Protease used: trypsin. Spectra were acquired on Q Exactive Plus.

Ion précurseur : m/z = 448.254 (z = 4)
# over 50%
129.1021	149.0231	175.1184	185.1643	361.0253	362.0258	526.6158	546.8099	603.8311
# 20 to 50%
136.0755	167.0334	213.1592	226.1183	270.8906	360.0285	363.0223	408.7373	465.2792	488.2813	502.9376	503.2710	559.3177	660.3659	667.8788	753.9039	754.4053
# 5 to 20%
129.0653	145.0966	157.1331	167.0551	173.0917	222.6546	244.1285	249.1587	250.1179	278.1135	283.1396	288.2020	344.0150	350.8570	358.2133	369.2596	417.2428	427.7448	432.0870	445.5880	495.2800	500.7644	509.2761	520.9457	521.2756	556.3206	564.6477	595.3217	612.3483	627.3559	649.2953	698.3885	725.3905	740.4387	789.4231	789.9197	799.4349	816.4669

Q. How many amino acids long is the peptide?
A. 16 residues long.

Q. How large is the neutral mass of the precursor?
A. Applying (m/z − 1.00728) × 4 yields 1788.987 Da.

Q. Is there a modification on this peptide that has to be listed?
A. Nope.

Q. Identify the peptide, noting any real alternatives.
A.
* VLAGDKNYITAAELRR (prob. 0.99)

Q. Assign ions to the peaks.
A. [(129.07, "AG internal"), (136.08, "Y immonium"), (145.10, "TA-CO internal"), (173.09, "TA internal"), (175.12, "y1"), (185.16, "a2"), (213.16, "b2"), (222.65, "y3^2+"), (244.13, "DK internal"), (250.12, "NY-CO internal"), (278.11, "NY internal"), (358.21, "y6^2+"), (408.74, "y7^2+"), (445.59, "y11^3+"), (465.28, "y8^2+"), (502.94, "y13^3+"), (503.27, "y13^3+ isotope"), (526.62, "y14^3+"), (546.81, "y9^2+"), (556.32, "y4-NH3"), (595.32, "y10-NH3^2+"), (603.83, "y10^2+"), (627.36, "y5-NH3"), (667.88, "y11^2+"), (725.39, "y12^2+"), (753.90, "y13^2+"), (754.41, "y13^2+ isotope"), (789.42, "y14^2+"), (789.92, "y14^2+ isotope"), (799.43, "y7-NH3"), (816.47, "y7")]

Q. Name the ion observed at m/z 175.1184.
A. Peak m/z 175.1184 -> y1: the last residue (R), charge 1+.

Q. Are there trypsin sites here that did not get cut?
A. 2 (after K6 and R15).

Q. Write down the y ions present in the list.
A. y1, y3, y6, y7, y8, y9, y10, y11, y12, y13 and y14.